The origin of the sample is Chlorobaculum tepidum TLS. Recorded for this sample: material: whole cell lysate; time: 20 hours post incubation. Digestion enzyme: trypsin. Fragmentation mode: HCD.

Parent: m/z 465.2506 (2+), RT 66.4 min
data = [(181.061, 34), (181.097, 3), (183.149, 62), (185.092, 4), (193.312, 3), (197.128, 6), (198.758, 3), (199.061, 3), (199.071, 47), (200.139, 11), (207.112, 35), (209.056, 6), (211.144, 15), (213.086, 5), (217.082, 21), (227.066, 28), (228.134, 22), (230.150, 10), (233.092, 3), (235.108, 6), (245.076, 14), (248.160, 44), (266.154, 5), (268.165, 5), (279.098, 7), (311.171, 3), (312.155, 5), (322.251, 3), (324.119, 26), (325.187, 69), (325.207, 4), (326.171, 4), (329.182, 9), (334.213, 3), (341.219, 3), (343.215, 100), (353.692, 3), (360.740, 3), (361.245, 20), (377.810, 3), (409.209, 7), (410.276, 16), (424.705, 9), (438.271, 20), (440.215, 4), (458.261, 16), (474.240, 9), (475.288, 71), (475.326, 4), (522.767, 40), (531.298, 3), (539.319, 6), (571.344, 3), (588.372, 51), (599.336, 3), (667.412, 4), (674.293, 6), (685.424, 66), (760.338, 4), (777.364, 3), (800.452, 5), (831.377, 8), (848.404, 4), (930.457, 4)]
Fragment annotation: 248.160 y2 +TK | 361.245 y3 +I | 475.288 y4 +N | 588.372 y5 +I | 685.424 y6 +P | 343.215 y6++ | 800.452 y7 +D | 245.076 b2 +ED | 230.150 y2-H2O | 458.261 y4-NH3 | 571.344 y5-NH3 | 667.412 y6-H2O | 334.213 y6-H2O++ | 227.066 b2-H2O | 324.119 b3-H2O | 217.082 a2 | 183.149 internal-PI-CO | 185.092 internal-DP-CO | 200.139 internal-IN-CO | 211.144 internal-PI | 213.086 internal-DP | 228.134 internal-IN | 311.171 internal-NIT-H2O | 325.187 internal-PIN | 326.171 internal-DPI | 329.182 internal-NIT | 341.219 internal-INI | 438.271 internal-PINI | 440.215 internal-DPIN | 539.319 internal-PINIT
Rank 1: EDPINITK
Posterior probability: 99%
Alternative assignments: nothing close
PTMs: none
Chemical formula: C40H68N10O15
Calculated monoisotopic mass: 928.4866 Da
Mass error: +0.1 ppm
Intensity explained: 70%
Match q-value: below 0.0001
Stretches of unproven order: T7-K8